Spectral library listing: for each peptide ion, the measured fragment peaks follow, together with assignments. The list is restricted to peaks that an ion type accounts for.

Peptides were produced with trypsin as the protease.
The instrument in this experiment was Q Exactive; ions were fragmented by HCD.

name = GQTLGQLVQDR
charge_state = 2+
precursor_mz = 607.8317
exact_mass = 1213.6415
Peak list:
#1 143.118;7% <int(LG-CO)>
#2 169.061;23% <b2-NH3+>
#3 171.113;5% <int(LG)>
#4 175.119;28% <y1+>
#5 186.088;45% <b2+>
#6 187.145;21% <int(TL-CO)>
#7 197.128;5% <int(TL-H2O)>
#8 215.140;10% <int(TL)>
#9 269.124;27% <b3-H2O+>
#10 270.107;8% <b3-NH3+>
#11 273.119;6% <y2-NH3+>
#12 287.135;25% <b3+>
#13 290.146;7% <y2+>
#14 299.173;10% <int(LGQ)>
#15 382.210;7% <b4-H2O+>
#16 418.205;16% <y3+>
#17 517.273;22% <y4+>
#18 630.357;23% <y5+>
#19 758.419;18% <y6+>
#20 815.438;100% <y7+>
#21 928.517;27% <y8+>
#22 1029.566;37% <y9+>
Est. probability: 0.99

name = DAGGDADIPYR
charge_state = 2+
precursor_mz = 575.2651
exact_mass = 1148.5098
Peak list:
#1 136.076;51% <imm. Y>
#2 159.077;100% <a2+>
#3 175.119;60% <y1+>
#4 187.071;56% <b2+>
#5 216.100;10% <a3+>
#6 230.078;25% <int(GGD)>
#7 244.094;23% <b3+>
#8 301.114;12% <b4+>
#9 398.132;10% <b5-H2O+>
#10 416.142;21% <b5+>
#11 418.209;22% <y3-NH3+>
#12 435.235;94% <y3+>
#13 548.318;67% <y4+>
#14 663.345;35% <y5+>
#15 734.385;40% <y6+>
#16 849.406;17% <y7+>
#17 906.432;20% <y8+>
#18 963.449;59% <y9+>
Est. probability: 0.99